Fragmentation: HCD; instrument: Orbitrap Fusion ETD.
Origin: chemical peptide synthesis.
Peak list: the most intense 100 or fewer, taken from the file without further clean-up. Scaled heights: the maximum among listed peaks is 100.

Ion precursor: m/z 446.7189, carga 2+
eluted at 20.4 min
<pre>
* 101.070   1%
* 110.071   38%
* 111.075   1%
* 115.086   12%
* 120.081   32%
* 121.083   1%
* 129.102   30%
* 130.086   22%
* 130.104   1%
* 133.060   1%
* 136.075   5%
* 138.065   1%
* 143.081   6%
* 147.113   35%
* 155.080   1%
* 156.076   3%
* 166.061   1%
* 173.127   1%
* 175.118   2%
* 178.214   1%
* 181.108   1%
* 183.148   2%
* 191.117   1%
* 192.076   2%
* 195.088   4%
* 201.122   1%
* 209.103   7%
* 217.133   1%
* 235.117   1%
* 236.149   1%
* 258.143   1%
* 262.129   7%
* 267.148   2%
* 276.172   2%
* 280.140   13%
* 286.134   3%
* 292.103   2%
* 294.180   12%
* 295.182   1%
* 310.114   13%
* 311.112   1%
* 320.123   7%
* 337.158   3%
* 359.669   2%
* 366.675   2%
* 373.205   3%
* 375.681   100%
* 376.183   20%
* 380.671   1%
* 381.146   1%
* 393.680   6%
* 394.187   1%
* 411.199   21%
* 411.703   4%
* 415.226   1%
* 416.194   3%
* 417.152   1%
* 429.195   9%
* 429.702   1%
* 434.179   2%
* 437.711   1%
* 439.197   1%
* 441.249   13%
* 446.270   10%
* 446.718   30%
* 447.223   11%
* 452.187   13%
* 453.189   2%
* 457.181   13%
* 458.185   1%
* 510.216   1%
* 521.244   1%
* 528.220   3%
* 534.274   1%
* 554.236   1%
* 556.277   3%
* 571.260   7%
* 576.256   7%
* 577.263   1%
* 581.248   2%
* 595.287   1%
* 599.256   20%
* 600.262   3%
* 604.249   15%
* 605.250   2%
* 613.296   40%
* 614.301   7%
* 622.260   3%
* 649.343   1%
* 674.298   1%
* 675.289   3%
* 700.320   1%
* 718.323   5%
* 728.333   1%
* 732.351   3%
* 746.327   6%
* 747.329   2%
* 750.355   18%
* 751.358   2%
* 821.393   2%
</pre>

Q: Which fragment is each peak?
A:
147.113 → y1
294.180 → y2
441.249 → y3
556.277 → y4
613.296 → y5
750.355 → y6
375.681 → y6^2
821.393 → y7
411.199 → y7^2
143.081 → b2
280.140 → b3
337.158 → b4
452.187 → b5
599.256 → b6
746.327 → b7
129.102 → y1-H2O
130.086 → y1-NH3
276.172 → y2-H2O
595.287 → y5-H2O
732.351 → y6-H2O
366.675 → y6-H2O^2
262.129 → b3-H2O
434.179 → b5-H2O
581.248 → b6-H2O
115.086 → a2
571.260 → a6
718.323 → a7
437.711 → parent-H2O^2
446.718 → parent^2
181.108 → internal-AH-CO
195.088 → internal-HG
209.103 → internal-AH
310.114 → internal-HGD
320.123 → internal-GDF
381.146 → internal-AHGD
457.181 → internal-HGDF
110.071 → imm H
120.081 → imm F
111.075 → imm H 13C
121.083 → imm F 13C
130.104 → y1-H2O 13C
295.182 → y2 13C
311.112 → internal-HGD 13C
376.183 → y6^2 13C
411.703 → y7^2 13C
447.223 → parent^2 13C
453.189 → b5 13C
458.185 → internal-HGDF 13C
600.262 → b6 13C
614.301 → y5 13C
747.329 → b7 13C
751.358 → y6 13C

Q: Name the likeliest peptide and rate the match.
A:
1. AAHGDFFK (almost certain)